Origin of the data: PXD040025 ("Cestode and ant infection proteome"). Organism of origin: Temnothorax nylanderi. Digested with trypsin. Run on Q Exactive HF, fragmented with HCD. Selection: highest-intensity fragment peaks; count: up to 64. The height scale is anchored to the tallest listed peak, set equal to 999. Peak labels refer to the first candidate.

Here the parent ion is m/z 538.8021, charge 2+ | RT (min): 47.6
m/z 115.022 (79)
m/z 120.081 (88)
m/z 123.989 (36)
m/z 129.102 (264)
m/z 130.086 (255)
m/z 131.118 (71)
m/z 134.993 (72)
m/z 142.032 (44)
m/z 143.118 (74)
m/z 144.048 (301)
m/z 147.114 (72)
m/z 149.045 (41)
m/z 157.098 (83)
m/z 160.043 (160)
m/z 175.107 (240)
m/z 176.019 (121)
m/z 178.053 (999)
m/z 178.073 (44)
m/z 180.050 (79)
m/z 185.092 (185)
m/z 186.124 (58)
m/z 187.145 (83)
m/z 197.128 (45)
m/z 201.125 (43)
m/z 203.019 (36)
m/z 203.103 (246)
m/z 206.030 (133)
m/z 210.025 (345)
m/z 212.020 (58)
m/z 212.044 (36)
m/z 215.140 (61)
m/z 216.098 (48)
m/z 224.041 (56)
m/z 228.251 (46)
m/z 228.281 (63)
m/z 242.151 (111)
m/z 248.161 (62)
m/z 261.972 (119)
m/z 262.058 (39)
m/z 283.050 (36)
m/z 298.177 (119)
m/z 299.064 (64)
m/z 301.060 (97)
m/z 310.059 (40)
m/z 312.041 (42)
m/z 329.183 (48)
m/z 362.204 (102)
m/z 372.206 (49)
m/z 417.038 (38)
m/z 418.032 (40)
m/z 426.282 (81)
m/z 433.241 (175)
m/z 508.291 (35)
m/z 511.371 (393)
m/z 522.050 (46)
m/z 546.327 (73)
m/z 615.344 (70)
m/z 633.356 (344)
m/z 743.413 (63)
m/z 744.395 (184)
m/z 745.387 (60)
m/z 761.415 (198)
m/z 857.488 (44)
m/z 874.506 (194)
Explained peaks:
147.114,y1
248.161,y2
362.204,y3
433.241,y4
546.327,y5
633.356,y6
761.415,y7
874.506,y8
203.103,b2
129.102,y1-H2O
130.086,y1-NH3
615.344,y6-H2O
743.413,y7-H2O
744.395,y7-NH3
372.206,y7-H2O++
185.092,b2-H2O
298.177,b3-H2O
175.107,a2
329.183,int LQS
Candidate sequences:
1. TTLQSLANTK: 99%
PTMs: none
Elemental formula: C45H81N13O17
Bonds covered: 8 of 9
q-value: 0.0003
Observed mass: 1075.590 Da